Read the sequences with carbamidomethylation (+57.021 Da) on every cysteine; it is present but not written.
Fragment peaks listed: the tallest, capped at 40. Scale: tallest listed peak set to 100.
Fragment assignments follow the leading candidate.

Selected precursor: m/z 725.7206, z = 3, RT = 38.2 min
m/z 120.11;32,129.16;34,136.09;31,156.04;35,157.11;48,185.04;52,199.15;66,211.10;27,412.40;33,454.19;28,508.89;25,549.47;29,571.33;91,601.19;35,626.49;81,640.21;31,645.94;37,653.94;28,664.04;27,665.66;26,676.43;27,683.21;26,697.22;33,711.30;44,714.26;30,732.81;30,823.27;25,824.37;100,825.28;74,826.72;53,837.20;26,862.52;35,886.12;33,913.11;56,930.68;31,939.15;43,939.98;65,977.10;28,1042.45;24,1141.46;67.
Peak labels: y1 +H at 156.04, y4 +NAL at 454.19, y5 +F at 601.19, y6 +L at 714.26, y11 at 1141.46, y11++ at 571.33, y13++ +PL at 676.43, b2 +LP at 211.10, b7 at 640.21, b9 +LA at 824.37, b11-H2O++ at 508.89, imm. F at 120.11
Candidate: LPDVTGGLAPLPSAGDLFNALH
Assignment confidence: fairly confident, 90%
Formula: C99H155N25O30 | Calculated mass: 2174.1372 Da | Mass error: +1.3 ppm | Explained intensity: 32% | From protein: Uncharacterized protein, isoform A (Dmel\CG9018, Q9W039) | Location: 354-375 | Order not shown by the fragments: L1-P2, D3-G7, L8-A9, P10-L11, P12-D16, N19-L21

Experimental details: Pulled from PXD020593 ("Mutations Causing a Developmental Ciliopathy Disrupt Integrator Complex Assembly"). Organisms in this study: Drosophila melanogaster and Homo sapiens. Digestion was done with trypsin. Measurements were performed with Orbitrap Fusion as the instrument. The fragment scans are low resolution (about ±0.5 m/z).